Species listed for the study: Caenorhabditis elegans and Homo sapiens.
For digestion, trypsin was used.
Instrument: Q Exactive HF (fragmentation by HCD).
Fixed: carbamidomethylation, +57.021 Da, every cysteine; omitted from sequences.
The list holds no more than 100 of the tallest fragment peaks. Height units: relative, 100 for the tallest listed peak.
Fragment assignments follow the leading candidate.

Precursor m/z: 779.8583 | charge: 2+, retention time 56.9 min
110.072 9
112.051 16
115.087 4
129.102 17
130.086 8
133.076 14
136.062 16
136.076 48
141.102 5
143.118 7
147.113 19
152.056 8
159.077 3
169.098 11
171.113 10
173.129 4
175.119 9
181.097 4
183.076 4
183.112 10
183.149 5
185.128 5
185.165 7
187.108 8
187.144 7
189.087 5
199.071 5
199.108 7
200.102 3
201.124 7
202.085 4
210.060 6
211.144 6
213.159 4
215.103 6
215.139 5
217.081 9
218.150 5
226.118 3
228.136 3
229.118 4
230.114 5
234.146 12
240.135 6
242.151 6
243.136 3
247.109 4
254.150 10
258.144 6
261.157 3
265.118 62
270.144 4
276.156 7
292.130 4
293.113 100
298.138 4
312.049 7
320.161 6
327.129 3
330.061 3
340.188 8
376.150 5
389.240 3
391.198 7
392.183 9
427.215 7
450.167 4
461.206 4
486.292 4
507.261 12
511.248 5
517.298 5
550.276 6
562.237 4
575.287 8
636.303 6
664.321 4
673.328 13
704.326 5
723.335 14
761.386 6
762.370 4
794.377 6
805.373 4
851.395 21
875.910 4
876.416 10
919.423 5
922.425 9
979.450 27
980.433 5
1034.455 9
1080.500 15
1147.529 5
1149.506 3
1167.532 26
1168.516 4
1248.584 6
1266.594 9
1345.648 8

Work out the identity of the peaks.
m/z 147.113: y1 +K
m/z 234.146: y2 +S
m/z 507.261: y4 +CI
m/z 636.303: y5 +E
m/z 723.335: y6 +S
m/z 794.377: y7 +A
m/z 851.395: y8 +G
m/z 922.425: y9 +A
m/z 979.450: y10 +G
m/z 1080.500: y11 +T
m/z 1167.532: y12 +S
m/z 1266.594: y13 +V
m/z 293.113: b2 +YE
m/z 392.183: b3 +V
m/z 129.102: y1-18
m/z 130.086: y1-17
m/z 1149.506: y12-18
m/z 1248.584: y13-18
m/z 461.206: b4-18
m/z 1034.455: b11-18
m/z 265.118: a2
m/z 159.077: int. TG
m/z 169.098: int. VS-18
m/z 173.129: int. IS-28
m/z 183.112: int. IS-18
m/z 187.108: int. VS
m/z 189.087: int. ST
m/z 199.071: int. SE-18
m/z 200.102: int. AGA
m/z 201.124: int. IS
m/z 217.081: int. SE
m/z 229.118: int. EV
m/z 230.114: int. TGA
m/z 136.076: imm(Y)

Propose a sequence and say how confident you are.
YEVSTGAGASECISK
Posterior probability: 0.99
Alternatives: none

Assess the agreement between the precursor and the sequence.
The calculated m/z equals 779.8563; accordingly, the error equals +2.5 ppm.

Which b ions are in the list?
b2 and b3.

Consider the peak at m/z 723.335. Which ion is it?
m/z 723.335 represents y6, namely the last 6 residues (SECISK), charge 1+.